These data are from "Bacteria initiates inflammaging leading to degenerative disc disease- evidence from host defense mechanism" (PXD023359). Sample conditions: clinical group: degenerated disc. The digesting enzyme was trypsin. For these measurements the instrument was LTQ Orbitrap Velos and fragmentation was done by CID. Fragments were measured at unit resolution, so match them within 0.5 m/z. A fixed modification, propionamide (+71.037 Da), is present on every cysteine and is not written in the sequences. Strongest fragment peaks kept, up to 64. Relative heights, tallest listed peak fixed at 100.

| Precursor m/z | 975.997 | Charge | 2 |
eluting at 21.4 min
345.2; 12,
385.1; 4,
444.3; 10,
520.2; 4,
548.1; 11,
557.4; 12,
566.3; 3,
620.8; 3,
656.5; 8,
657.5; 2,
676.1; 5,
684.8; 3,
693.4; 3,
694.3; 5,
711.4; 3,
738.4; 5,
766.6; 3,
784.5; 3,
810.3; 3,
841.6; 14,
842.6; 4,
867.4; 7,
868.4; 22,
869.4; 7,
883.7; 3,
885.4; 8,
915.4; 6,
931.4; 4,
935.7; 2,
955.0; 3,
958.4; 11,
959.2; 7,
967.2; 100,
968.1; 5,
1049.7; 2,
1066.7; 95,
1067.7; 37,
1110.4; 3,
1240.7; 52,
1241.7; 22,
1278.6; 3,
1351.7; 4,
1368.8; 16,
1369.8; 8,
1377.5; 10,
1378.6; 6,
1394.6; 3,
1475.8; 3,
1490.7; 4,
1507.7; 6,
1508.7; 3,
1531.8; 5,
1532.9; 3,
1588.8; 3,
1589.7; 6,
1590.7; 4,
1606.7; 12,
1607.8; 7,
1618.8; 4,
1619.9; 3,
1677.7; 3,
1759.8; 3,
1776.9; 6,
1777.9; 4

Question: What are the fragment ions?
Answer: [(345.2, "y(3) +AVR"), (444.3, "y(4) +V"), (557.4, "y(5) +I"), (656.5, "y(6) +V"), (784.5, "y(7) +Q"), (841.6, "y(8) +G"), (1066.7, "y(10) +PQ"), (1240.7, "y(11) +C"), (620.8, "y(11)^2+"), (1368.8, "y(12) +Q"), (1531.8, "y(13) +Y"), (1618.8, "y(14) +S"), (711.4, "b(6)"), (885.4, "b(7) +C"), (1110.4, "b(9) +PQ"), (1394.6, "b(12) +GQV"), (1507.7, "b(13) +I"), (1606.7, "b(14) +V"), (1677.7, "b(15) +A"), (1776.9, "b(16) +V"), (1049.7, "y(10)-NH3"), (1351.7, "y(12)-NH3"), (566.3, "b(5)-NH3"), (693.4, "b(6)-H2O"), (694.3, "b(6)-NH3"), (867.4, "b(7)-H2O"), (868.4, "b(7)-NH3"), (1278.6, "b(11)-NH3"), (1377.5, "b(12)-NH3"), (1490.7, "b(13)-NH3"), (1588.8, "b(14)-H2O"), (1589.7, "b(14)-NH3"), (967.2, "precursor-H2O^2+"), (657.5, "y(6) isotope"), (842.6, "y(8) isotope"), (869.4, "b(7)-NH3 isotope"), (1067.7, "y(10) isotope"), (1241.7, "y(11) isotope"), (1369.8, "y(12) isotope"), (1378.6, "b(12)-NH3 isotope"), (1508.7, "b(13) isotope"), (1532.9, "y(13) isotope"), (1590.7, "b(14)-NH3 isotope"), (1607.8, "b(14) isotope"), (1619.9, "y(14) isotope"), (1777.9, "b(16) isotope")]

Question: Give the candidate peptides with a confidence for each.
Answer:
1. QGFSYQCPQGQVIVAVR | very strong

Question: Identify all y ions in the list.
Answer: y3, y4, y5, y6, y7, y8, y10, y11, y12, y13 and y14.

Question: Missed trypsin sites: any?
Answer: Missed cleavages: none.